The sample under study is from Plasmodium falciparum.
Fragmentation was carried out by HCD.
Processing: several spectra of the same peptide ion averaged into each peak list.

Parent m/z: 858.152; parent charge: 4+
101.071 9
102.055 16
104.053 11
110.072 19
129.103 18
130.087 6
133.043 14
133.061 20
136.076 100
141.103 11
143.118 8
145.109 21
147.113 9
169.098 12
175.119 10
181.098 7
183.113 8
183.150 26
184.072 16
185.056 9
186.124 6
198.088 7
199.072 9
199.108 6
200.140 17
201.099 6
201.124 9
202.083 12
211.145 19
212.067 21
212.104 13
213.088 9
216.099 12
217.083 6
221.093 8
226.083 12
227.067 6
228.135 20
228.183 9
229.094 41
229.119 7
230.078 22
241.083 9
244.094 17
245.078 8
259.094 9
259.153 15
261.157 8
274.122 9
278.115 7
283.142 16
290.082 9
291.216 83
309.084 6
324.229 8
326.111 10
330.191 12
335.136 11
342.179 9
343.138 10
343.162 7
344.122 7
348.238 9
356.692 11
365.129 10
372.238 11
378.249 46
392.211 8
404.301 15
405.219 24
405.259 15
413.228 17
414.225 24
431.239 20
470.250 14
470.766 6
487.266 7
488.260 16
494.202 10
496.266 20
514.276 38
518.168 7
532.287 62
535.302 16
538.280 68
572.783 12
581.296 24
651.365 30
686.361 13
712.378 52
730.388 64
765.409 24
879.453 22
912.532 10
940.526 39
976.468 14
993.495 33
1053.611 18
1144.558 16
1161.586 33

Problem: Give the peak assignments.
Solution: y1 291.216; y2 378.249; y3 538.280; y4 651.365; y5 765.409; y6 879.453; y7 993.495; y9 1161.586; y9(2+) 581.296; b1 259.153; b2 330.191; b3 431.239; b4 532.287; b6 730.388; b8 940.526; b9 1053.611; y7-NH3 976.468; y9-NH3 1144.558; y9-NH3(2+) 572.783; b3-H2O 413.228; b4-H2O 514.276; b6-H2O 712.378; a8 912.532; internal-PA-CO 141.103; internal-PA 169.098; internal-TP-H2O 181.098; internal-PI-CO 183.150; internal-TP 199.108; internal-NL-CO 200.140; internal-NN-CO 201.099; internal-PI 211.145; internal-NP 212.104; internal-EN-CO 216.099; internal-YG 221.093; internal-EN-H2O 226.083; internal-NL 228.135; internal-NN 229.094; internal-EN 244.094; internal-LC(cam) 274.122; internal-NPA 283.142; internal-C(cam)E 290.082; internal-PIL 324.229; internal-YGN 335.136; internal-NNL 342.179; internal-NNN 343.138; internal-C(cam)GF 365.129; internal-C(cam)ENN 518.168; imm E 102.055; imm C(cam) 133.043; imm Y 136.076; intact tag 145.109

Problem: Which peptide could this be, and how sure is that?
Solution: (itraq4)-NATTPTPILC(cam)ENNC(cam)GFYGNPANNNLC(cam)SK(itraq4)
Probability: 99%

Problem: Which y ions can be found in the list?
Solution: y1, y2, y3, y4, y5, y6, y7 and y9.

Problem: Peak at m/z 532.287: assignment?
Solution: The signal at m/z 532.287 corresponds to b4, namely the first 4 residues (NATT), charge 1+.